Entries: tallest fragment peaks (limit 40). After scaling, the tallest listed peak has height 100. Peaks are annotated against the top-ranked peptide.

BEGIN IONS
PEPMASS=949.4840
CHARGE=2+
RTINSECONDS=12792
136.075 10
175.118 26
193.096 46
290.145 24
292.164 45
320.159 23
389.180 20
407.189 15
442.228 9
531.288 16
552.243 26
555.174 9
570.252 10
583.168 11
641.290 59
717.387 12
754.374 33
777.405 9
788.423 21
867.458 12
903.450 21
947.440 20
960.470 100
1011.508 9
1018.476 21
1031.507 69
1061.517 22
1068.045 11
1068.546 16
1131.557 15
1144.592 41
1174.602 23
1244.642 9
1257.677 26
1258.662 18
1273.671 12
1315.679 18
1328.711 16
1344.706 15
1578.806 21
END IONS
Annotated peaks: 175.118 = y1+ +R, 290.145 = y2+ +D, 531.288 = y4+ +LQ, 717.387 = y6+ +SV, 788.423 = y7+ +A, 903.450 = y8+ +D, 960.470 = y9+ +G, 1031.507 = y10+ +A, 1144.592 = y11+ +L, 1257.677 = y12+ +L, 1328.711 = y13+ +A, 1578.806 = y15+ +SY, 320.159 = b2+ +(+57.02)-YV, 407.189 = b3+ +S, 570.252 = b4+ +Y, 641.290 = b5+ +A, 754.374 = b6+ +L, 867.458 = b7+ +L, 389.180 = b3-H2O+, 552.243 = b4-H2O+, 193.096 = a1+, 292.164 = a2+, 136.075 = imm. Y
Best candidate: (+57.02)-YVSYALLAGDASVLQDR 0.70 / none of these 0.30

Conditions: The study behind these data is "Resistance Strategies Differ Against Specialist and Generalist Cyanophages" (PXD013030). Recorded for this sample: organism: Synechococcus; treatment: cyanophage infection. The protease here was trypsin. Note that the data were acquired on Q Exactive with HCD fragmentation.